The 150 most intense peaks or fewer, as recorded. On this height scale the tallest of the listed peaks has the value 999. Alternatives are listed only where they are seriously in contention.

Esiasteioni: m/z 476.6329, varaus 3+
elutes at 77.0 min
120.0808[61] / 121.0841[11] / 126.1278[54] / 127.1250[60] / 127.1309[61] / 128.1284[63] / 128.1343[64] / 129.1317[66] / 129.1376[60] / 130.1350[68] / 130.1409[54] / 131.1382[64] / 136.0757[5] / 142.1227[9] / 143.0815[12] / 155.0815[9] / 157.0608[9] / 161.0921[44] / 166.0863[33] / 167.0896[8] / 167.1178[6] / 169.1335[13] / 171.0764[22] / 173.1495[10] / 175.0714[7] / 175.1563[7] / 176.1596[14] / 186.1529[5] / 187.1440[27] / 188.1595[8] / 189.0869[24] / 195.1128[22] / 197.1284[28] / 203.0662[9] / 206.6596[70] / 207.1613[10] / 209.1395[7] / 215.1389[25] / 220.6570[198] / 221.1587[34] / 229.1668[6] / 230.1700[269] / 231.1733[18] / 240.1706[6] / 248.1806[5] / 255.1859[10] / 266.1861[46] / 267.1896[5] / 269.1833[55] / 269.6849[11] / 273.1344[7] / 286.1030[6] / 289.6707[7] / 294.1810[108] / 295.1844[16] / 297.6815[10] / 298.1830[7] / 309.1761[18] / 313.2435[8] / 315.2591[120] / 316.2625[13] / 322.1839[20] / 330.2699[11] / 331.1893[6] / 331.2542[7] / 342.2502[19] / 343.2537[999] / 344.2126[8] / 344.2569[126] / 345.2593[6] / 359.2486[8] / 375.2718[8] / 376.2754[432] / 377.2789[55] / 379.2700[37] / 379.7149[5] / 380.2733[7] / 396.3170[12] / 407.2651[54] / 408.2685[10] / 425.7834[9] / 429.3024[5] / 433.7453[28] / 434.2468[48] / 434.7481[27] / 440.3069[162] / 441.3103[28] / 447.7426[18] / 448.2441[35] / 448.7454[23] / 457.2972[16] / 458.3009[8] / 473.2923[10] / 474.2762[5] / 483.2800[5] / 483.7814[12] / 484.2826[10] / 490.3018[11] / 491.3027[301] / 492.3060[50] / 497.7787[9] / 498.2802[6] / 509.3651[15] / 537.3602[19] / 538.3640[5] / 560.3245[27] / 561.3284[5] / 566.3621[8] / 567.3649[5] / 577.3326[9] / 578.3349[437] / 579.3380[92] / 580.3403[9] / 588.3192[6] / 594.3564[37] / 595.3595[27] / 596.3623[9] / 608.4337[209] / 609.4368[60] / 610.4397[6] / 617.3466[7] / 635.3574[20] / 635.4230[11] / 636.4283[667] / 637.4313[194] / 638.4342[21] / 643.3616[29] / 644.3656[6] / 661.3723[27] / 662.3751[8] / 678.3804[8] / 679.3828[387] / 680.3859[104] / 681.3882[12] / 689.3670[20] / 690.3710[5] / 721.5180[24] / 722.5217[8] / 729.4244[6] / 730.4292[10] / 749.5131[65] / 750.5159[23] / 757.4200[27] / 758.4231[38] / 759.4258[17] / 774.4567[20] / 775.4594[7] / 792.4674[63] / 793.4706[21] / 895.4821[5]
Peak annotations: y1 +K(tmt) 376.2754 | y2 +D 491.3027 | y3 +S 578.3349 | y3++ 289.6707 | y4 +T 679.3828 | y5 +I 792.4674 | b1 +(tmt)-L 343.2537 | b2 +P 440.3069 | b3 +P 537.3602 | b4 +V 636.4283 | b5 +I 749.5131 | y1-NH3 359.2486 | y2-H2O 473.2923 | y2-NH3 474.2762 | y3-H2O 560.3245 | y4-H2O 661.3723 | y4-H2O++ 331.1893 | y5-H2O 774.4567 | a1 315.2591 | a3 509.3651 | a4 608.4337 | a5 721.5180 | internal TS-CO 161.0921 | internal PP-CO 167.1178 | internal PV-CO 169.1335 | internal TS-H2O 171.0764 | internal SD-CO 175.0714 | internal IT-CO 187.1440 | internal TS 189.0869 | internal PP 195.1128 | internal PV 197.1284 | internal SD 203.0662 | internal IT 215.1389 | internal PPV 294.1810 | internal PPVI 407.2651 | tag ion 230.1700 | reporter 126.1278 | reporter 127.1250 | reporter 127.1309 | reporter 128.1284 | reporter 128.1343 | reporter 129.1317 | reporter 129.1376 | reporter 130.1350 | reporter 130.1409 | reporter 131.1382 | tag ion M+1 231.1733 | internal PPV M+1 295.1844 | a1 M+1 316.2625 | b1 M+1 344.2569 | b1 M+2 345.2593 | y1 M+1 377.2789 | internal PPVI M+1 408.2685 | b2 M+1 441.3103 | y2 M+1 492.3060 | b3 M+1 538.3640 | y3-H2O M+1 561.3284 | y3 M+1 579.3380 | y3 M+2 580.3403 | a4 M+1 609.4368 | a4 M+2 610.4397 | b4 M+1 637.4313 | b4 M+2 638.4342 | y4-H2O M+1 662.3751 | y4 M+1 680.3859 | y4 M+2 681.3882 | a5 M+1 722.5217 | b5 M+1 750.5159 | y5-H2O M+1 775.4594 | y5 M+1 793.4706
Hits:
1. (tmt)-LPPVITSDK(tmt) [firm]
Modifications: a TMT 6/10/11-plex tag on the N-terminus and a TMT 6/10/11-plex tag on K9 | Bonds covered: 8 of 8 | Organism: Drosophila melanogaster | Order taken from the database: none

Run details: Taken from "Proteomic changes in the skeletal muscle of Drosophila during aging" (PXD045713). Species of origin: Drosophila melanogaster. Recorded for this sample: run type: fraction series; strain: w1118; material: thorax (skeletal muscle), male; mixed conditions: age 1 week and 8 weeks; fraction: 4. The protein sample was treated with trypsin for digestion. Which instrument and fragmentation? Orbitrap Fusion and HCD.